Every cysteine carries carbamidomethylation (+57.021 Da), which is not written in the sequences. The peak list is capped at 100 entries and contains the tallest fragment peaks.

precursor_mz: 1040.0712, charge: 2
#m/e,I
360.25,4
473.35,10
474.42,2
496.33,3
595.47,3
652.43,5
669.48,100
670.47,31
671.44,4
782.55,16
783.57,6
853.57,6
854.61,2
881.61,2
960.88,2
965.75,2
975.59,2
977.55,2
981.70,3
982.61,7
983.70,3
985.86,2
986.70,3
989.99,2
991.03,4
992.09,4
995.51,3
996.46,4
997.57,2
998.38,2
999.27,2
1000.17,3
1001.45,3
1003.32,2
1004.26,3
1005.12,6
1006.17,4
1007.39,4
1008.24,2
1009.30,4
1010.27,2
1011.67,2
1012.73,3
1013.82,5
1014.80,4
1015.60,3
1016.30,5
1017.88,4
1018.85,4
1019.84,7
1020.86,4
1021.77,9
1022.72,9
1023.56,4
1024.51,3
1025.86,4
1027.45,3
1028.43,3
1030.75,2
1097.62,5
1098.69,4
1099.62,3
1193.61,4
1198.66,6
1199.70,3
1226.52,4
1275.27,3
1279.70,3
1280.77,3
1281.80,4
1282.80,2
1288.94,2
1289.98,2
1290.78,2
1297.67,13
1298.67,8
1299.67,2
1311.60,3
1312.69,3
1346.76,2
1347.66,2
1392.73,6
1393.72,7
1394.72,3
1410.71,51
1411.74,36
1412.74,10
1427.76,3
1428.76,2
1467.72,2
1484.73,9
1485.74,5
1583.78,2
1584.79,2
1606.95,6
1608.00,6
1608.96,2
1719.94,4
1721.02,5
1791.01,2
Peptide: AVIVIVGDNTDEALPVLANR, probability 99%
Modifications: none | Molecular formula: C91H155N25O30 | Error: -4.5 ppm | Backbone bonds with an ion: 10 of 19 | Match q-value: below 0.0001 | Neutral mass: 2078.128 Da | Order not shown by the fragments: A1-I5, T10-A13, P15-V16, N19-R20
Ions assigned:
360.25: y3 +ANR
473.35: y4 +L
669.48: y6 +PV
782.55: y7 +L
1312.69: y12
1427.76: y13 +D
1484.73: y14 +G
1583.78: y15 +V
496.33: b5
595.47: b6 +V
881.61: b9 +GDN
1297.67: b13
1410.71: b14 +L
1606.95: b16 +PV
1719.94: b17 +L
1791.01: b18 +A
1467.72: y14-NH3
1279.70: b13-H2O
1280.77: b13-NH3
1392.73: b14-H2O
1393.72: b14-NH3
474.42: y4 M+1
670.47: y6 M+1
783.57: y7 M+1
1298.67: b13 M+1
1394.72: b14-NH3 M+1
1411.74: b14 M+1
1428.76: y13 M+1
1485.74: y14 M+1
1584.79: y15 M+1
1608.00: b16 M+1
1721.02: b17 M+1

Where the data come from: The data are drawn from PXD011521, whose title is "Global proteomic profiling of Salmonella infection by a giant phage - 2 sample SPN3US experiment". Proteins were cut into peptides with trypsin. Acquired on LTQ Orbitrap Velos. Low-resolution MS/MS; allow 0.5 m/z on fragment masses.